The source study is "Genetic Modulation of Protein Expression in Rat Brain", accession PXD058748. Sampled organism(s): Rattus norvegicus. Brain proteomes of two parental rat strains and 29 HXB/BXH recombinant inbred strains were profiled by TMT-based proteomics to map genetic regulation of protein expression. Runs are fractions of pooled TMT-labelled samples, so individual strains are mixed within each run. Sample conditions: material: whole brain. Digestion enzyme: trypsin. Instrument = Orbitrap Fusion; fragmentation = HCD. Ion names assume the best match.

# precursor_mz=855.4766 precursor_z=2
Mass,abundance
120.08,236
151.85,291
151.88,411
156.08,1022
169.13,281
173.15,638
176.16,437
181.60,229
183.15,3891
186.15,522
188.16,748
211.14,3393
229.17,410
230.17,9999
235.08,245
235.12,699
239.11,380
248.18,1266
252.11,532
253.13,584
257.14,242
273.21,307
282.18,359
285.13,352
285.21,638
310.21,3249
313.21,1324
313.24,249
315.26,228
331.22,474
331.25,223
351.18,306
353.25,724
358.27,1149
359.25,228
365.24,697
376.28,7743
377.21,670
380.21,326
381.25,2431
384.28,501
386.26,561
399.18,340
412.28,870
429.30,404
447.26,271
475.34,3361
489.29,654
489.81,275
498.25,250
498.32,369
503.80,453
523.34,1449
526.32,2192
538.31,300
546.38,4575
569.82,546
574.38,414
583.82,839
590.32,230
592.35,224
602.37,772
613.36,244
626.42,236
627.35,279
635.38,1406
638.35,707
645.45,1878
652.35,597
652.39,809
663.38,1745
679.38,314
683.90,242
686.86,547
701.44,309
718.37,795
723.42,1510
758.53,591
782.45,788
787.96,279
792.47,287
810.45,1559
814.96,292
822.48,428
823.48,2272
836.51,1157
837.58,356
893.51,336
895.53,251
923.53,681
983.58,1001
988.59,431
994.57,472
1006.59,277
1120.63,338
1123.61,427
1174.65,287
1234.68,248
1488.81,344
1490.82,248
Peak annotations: 376.28 -> y1 +K(tmt) | 523.34 -> y2 +F | 652.39 -> y3 +E | 723.42 -> y4 +A | 836.51 -> y5 +I | 983.58 -> y6 +F | 1120.63 -> y7 +H | 1234.68 -> y8 +N | 377.21 -> b1 +(tmt)-M(ox) | 590.32 -> b3 +VN | 358.27 -> y1-18 | 359.25 -> y1-17 | 412.28 -> b2-64 | 526.32 -> b3-64 | 663.38 -> b4-64 | 810.45 -> b5-64 | 923.53 -> b6-64 | 994.57 -> b7-64 | 1123.61 -> b8-64 | 823.48 -> precursor-64^2 | 120.08 -> F immonium | 230.17 -> whole tag
Top hit: (tmt)-M(ox)VNHFIAEFK(tmt) - 0.99
Precursor error: +0.6 ppm | Share of listed intensity explained: 40% | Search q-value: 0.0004 | Residues whose order the peaks leave open: none